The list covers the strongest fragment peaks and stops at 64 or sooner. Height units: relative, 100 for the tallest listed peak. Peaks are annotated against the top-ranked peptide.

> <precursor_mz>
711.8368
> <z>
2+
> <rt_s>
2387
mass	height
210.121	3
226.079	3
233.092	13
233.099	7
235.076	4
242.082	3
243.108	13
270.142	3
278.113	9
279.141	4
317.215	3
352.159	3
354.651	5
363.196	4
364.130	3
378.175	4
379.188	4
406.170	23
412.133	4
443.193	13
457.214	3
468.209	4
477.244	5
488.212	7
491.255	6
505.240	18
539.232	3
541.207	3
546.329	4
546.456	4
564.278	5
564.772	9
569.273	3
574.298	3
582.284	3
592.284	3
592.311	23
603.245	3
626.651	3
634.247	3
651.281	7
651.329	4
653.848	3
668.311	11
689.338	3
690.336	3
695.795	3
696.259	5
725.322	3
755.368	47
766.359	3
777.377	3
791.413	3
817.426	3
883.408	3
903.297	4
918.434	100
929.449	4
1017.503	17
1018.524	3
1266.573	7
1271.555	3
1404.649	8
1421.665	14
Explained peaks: [(918.43, "y7"), (755.37, "y6"), (406.17, "b3"), (592.31, "y5"), (505.24, "b4"), (1017.50, "y8"), (243.11, "int NQ"), (668.31, "b5"), (278.11, "b2"), (564.77, "y9-NH3++"), (488.21, "b4-NH3"), (651.28, "b5-NH3"), (491.26, "y4"), (564.28, "y9-H2O++"), (477.24, "a4"), (363.20, "y3"), (378.18, "a3"), (574.30, "y5-H2O")]
Proposed peptide: YNQVYYTQTSR
Estimated probability: 99%
Molecular formula: C63H91N17O21 | Monoisotopic mass: 1421.6575 Da | Error: +1.1 ppm | Matched intensity: 62% | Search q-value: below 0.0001 | From protein: ATP-binding cassette transporter abc2 (abc2, Q10185) | Location: 1072-1082 | Taxon: Schizosaccharomyces pombe | Measured neutral mass: 1421.659 Da

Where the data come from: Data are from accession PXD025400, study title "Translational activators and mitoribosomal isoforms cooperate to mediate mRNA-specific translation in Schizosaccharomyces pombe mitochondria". The sample was prepared from Schizosaccharomyces pombe 927. Experimental condition: material: mitochondria; extract: anti-cMyc immunoprecipitate. Protein digestion was performed with trypsin. MS instrument: timsTOF Pro.